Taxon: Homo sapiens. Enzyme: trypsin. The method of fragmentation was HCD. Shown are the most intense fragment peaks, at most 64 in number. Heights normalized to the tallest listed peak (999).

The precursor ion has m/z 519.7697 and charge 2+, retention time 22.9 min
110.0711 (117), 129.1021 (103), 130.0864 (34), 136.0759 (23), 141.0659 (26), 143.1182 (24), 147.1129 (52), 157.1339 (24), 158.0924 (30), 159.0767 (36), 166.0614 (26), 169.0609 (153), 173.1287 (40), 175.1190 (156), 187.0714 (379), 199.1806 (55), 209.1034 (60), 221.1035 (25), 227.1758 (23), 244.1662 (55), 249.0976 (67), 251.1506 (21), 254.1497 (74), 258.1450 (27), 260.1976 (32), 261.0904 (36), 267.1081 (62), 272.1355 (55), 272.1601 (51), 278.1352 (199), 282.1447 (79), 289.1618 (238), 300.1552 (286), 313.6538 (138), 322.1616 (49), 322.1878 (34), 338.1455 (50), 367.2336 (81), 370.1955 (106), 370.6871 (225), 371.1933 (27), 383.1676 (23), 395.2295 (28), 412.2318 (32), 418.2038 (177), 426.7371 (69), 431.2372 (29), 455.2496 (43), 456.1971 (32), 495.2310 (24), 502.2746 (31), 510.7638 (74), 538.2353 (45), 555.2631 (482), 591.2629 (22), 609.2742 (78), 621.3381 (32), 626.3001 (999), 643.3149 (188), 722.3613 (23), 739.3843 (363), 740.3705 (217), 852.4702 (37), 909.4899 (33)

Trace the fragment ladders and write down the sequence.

Precursor m/z = 519.7697, charge = 2+, neutral mass = 1037.525 Da.

Reading the y ions from the C-terminus, with water plus a proton (19.018) as the start:
y1 175.1190: +156.1012 = R
y2 289.1618: +114.0428 = N
y3 418.2038: +129.0420 = E
y4 555.2631: +137.0593 = H
y5 626.3001: +71.0370 = A
y6 739.3843: +113.0842 = L/I
y7 852.4702: +113.0859 = L/I
y8 909.4899: +57.0197 = G
From the last y ion up to MH+: 129.04 = E

b series read N-terminus first; origin at a proton (1.007):
b? 187.0714: +186.0641 = a gap consistent with W, or A + D, or E + G
b? 300.1552: +113.0838 = L/I
b? 621.3381: +321.1829 = an unresolved gap
Remaining mass between the last b ion and MH+ - H2O: 399.18 = an unresolved gap

The matched peptide reads EGLIAHENR and has a calculated mass of 1037.525 Da. The mass differences alone cannot distinguish L from I.

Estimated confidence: secure, 99%
Fragment annotation: y1 175.1190, y2 289.1618, y3 418.2038, y4 555.2631, y4^2 278.1352, y5 626.3001, y5^2 313.6538, y6 739.3843, y6^2 370.1955, y7 852.4702, y7^2 426.7371, y8 909.4899, y8^2 455.2496, b2 187.0714, b3 300.1552, b6 621.3381, y1-NH3 158.0924, y2-NH3 272.1355, y4-NH3 538.2353, y5-NH3 609.2742, y6-NH3 722.3613, b2-H2O 169.0609, b3-H2O 282.1447, b4-H2O 395.2295, a2 159.0767, a3 272.1601, precursor-H2O^2 510.7638, int. LI-CO 199.1806, int. AH 209.1034, int. LI 227.1758, int. HE-H2O 249.0976, int. HE 267.1081, int. IAH 322.1878, int. AHE 338.1455, imm. H 110.0711